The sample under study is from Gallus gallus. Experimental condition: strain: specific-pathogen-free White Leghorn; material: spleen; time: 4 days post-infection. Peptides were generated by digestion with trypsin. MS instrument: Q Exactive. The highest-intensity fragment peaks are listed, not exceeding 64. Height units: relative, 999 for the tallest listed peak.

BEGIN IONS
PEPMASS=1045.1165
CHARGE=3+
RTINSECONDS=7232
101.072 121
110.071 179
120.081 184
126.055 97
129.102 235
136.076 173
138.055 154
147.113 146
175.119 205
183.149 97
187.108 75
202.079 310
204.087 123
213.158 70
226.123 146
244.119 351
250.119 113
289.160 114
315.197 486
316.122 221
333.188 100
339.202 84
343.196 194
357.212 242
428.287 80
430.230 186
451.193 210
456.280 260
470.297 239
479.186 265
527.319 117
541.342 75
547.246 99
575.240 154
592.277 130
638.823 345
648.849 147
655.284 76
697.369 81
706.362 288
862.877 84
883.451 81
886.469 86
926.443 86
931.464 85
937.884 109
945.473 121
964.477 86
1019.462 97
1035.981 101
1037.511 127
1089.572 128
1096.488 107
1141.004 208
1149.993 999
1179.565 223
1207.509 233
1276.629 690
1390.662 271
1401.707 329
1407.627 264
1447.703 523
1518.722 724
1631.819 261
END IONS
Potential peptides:
1. SNNYLQDPLSQC(mmts)QGC(mmts)NPPHNAENAISAR, probability 90%
Modifications: methylthio (MMTS) blocking on C12 and methylthio (MMTS) blocking on C15
Chemical formula: C126H197N41O45S4
Calculated mass: 3132.3270 Da
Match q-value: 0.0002
From protein: Phospholipase B-like (PLBD2, F1P0Z3)
Order taken from the database: S1-N2, P8-C12, Q13-C15, P18-H19, N20-I25, S26-A27
Annotation: 175.119 = y1; 333.188 = y3; 945.473 = y9; 1179.565 = y11; 1276.629 = y12; 638.823 = y12^2; 1390.662 = y13; 862.877 = y16^2; 1149.993 = y21^2; 1207.509 = y22^2; 202.079 = b2; 316.122 = b3; 479.186 = b4; 592.277 = b5; 1141.004 = y21-H2O^2; 575.240 = b5-NH3; 451.193 = a4; 343.196 = internal-AISA; 110.071 = immonium H; 136.076 = immonium Y